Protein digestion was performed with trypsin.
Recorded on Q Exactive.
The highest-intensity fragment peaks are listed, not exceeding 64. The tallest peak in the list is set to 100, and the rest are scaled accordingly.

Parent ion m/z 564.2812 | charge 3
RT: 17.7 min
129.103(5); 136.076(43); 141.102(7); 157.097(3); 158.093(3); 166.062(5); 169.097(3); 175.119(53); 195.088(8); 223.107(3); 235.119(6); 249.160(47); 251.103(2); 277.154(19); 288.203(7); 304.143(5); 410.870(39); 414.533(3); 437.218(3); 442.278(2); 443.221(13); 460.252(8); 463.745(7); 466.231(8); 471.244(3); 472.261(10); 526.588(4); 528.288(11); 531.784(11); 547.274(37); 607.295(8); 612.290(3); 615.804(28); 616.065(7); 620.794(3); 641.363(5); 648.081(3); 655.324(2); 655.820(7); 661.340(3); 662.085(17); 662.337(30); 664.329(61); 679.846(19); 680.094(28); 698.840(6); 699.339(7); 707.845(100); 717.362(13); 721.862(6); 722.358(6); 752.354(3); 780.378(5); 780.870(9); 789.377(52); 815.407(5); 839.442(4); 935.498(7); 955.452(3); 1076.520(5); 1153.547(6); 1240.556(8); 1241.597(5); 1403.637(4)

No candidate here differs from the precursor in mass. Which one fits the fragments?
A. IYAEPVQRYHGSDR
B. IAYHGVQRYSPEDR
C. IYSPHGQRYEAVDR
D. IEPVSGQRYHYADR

IYSPHGQRYEAVDR, option C.

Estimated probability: 0.99
Peak labels: 136.076 = Y immonium, 158.093 = y1-NH3, 175.119 = y1, 195.088 = int(HG), 223.107 = int(YS-CO), 235.119 = int(PH), 249.160 = a2, 251.103 = int(YS), 277.154 = b2, 443.221 = y11^3, 460.252 = y4, 526.588 = y13^3, 547.274 = y9^2, 607.295 = b10-H2O^2, 615.804 = y10^2, 655.324 = b6, 655.820 = y11-NH3^2, 664.329 = y11^2, 698.840 = y12-H2O^2, 699.339 = y12-NH3^2, 707.845 = y12^2, 752.354 = y6, 780.378 = y13-H2O^2, 780.870 = y13-NH3^2, 789.377 = y13^2, 1076.520 = y9-NH3